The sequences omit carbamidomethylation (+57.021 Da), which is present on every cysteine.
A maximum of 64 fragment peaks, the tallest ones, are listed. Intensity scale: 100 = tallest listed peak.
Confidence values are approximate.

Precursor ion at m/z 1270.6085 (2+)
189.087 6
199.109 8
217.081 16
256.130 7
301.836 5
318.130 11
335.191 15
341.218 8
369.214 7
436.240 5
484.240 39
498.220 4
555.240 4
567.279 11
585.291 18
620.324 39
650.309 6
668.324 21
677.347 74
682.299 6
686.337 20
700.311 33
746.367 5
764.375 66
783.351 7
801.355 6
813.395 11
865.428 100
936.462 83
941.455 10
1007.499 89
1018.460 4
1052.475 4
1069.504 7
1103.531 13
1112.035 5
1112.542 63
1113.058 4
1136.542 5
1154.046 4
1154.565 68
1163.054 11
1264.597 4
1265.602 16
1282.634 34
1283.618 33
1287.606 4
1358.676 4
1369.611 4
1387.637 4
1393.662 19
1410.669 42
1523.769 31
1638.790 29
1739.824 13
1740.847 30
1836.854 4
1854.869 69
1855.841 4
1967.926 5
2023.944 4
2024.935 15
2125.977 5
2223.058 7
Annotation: {"y3 +STK": 335.191, "y4 +T": 436.240, "y6 +PS": 620.324, "y7 +G": 677.347, "y8 +S": 764.375, "y9 +T": 865.428, "y10 +A": 936.462, "y11 +A": 1007.499, "y12 +F": 1154.565, "y13 +Q": 1282.634, "y14 +Q": 1410.669, "y15 +L": 1523.769, "y16 +D": 1638.790, "y17 +T": 1739.824, "y18 +D": 1854.869, "y19 +L": 1967.926, "y22 +PTG": 2223.058, "y22++": 1112.035, "b2 +SE": 217.081, "b3 +T": 318.130, "b7": 686.337, "b8 +D": 801.355, "y8-H2O": 746.367, "y12-H2O": 1136.542, "y13-H2O": 1264.597, "y13-NH3": 1265.602, "y14-NH3": 1393.662, "y18-H2O": 1836.854, "y22-NH3++": 1103.531, "y23-NH3++": 1154.046, "b5-H2O": 498.220, "b6-H2O": 555.240, "b7-H2O": 668.324, "b8-H2O": 783.351, "b13-NH3": 1369.611, "a2": 189.087, "internal TP": 199.109, "internal PTG": 256.130, "internal PTGL": 369.214, "internal PTGLD": 484.240, "internal PTGLDT": 585.291}
Best hit: SETPTGLDTDLQQFAATSGPSTSTK (prob. 99%)
Mods: none
Elemental formula: C106H170N28O44
Precursor error: +3.9 ppm
Cleavages seen: 18 of 24
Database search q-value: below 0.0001
Source protein: Uncharacterized protein (SMACR_05172, A0A8S8ZQX4)
Measured neutral mass: 2539.202 Da

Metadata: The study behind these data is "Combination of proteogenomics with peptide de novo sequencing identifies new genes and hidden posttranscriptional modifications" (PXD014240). The sample was sourced from Sordaria macrospora. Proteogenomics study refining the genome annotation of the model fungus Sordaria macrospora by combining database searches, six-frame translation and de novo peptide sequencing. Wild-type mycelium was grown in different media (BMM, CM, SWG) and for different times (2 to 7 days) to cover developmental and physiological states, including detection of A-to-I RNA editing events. The protease used was trypsin.